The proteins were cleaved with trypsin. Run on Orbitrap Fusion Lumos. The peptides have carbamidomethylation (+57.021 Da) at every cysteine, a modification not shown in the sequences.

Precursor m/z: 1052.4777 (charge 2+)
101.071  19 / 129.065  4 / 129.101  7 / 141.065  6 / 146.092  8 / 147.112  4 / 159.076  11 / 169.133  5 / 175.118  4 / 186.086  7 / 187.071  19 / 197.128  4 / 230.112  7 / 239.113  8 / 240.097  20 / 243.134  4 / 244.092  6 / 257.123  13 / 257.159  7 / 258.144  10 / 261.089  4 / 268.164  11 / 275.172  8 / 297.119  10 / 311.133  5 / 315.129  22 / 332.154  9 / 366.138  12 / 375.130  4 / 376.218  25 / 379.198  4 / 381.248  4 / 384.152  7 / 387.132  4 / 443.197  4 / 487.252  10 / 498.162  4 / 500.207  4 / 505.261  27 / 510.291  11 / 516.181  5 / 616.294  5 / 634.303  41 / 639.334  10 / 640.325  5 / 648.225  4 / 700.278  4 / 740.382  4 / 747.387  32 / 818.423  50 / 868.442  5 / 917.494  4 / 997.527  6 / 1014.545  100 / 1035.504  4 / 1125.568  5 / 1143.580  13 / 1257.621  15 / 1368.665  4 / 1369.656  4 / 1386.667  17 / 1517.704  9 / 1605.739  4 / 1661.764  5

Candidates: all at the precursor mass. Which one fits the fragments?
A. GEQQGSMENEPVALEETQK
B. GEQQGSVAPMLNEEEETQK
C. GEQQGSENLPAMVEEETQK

A - GEQQGSMENEPVALEETQK. Matches (b and y ions) = 17 for A, 11 for B and 11 for C.

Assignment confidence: confident
Matched peaks: y9 (1014.545), y7 (818.423), y5 (634.303), y6 (747.387), y4 (505.261), y3 (376.218), b3 (315.129), Imm-Q (101.071), b2 (187.071), y12 (1386.667), y11 (1257.621), internal QQ (257.123), y10 (1143.580), internal PVALE (510.291), internal PVA (268.164), a2 (159.076), internal PVALEE (639.334), b3-H2O (297.119), y4-H2O (487.252), y2-NH3 (258.144), y13 (1517.704), y2 (275.172), y2-H2O (257.159), y1-H2O (129.101), internal TQ (230.112), internal QG (186.086), internal EN (244.092), y9-NH3 (997.527), y5-H2O (616.294), internal PV-CO (169.133), y10-H2O (1125.568), y15 (1661.764), y1 (147.112), internal PVAL (381.248), internal PV (197.128), y12-NH3 (1369.656), internal MEN (375.130), internal LE (243.134), internal ME (261.089), b7-H2O (700.278), y8 (917.494), y12-H2O (1368.665), b5 (500.207)